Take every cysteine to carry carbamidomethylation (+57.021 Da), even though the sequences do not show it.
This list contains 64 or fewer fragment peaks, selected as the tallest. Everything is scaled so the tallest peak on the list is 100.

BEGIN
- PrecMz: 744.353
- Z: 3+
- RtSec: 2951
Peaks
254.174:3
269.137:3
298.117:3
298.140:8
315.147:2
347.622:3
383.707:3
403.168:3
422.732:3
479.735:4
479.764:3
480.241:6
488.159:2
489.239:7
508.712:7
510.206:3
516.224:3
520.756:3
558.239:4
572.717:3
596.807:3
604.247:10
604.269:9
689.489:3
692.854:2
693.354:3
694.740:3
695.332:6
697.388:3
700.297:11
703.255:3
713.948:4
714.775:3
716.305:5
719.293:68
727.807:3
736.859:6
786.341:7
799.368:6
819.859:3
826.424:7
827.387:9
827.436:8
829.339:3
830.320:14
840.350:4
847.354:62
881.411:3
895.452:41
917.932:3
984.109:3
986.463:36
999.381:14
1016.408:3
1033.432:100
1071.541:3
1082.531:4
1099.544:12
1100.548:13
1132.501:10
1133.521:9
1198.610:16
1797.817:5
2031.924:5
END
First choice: SLAKPAEECLVWQDDENAR
How sure: confident, 99%
Modified residues: only the fixed ones; Calculated monoisotopic mass: 2230.0324 Da; Backbone bonds with an ion: 9 of 18; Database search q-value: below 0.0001; Precursor neutral mass: 2230.037 Da; Order not shown by the fragments: S1-E7, E16-R19
Fragment annotation:
y4	489.239
y5	604.269
y6	719.293
y7	847.354
y8	1033.432
y9	1132.501
b7	697.388
b8	826.424
b9	986.463
b10	1099.544
b11	1198.610
b12++	692.854
y7-H2O	829.339
y7-NH3	830.320
y8-NH3	1016.408
y8-NH3++	508.712
y9-NH3++	558.239
int. PAE	298.140
int. WQ	315.147
int. QDDE	488.159
int. PAEECL	700.297
b12++ iso1	693.354
b10 iso1	1100.548

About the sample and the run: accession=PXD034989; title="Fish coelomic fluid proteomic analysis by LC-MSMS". The enzyme used for digestion was trypsin. Mass spectrometer used: timsTOF Pro.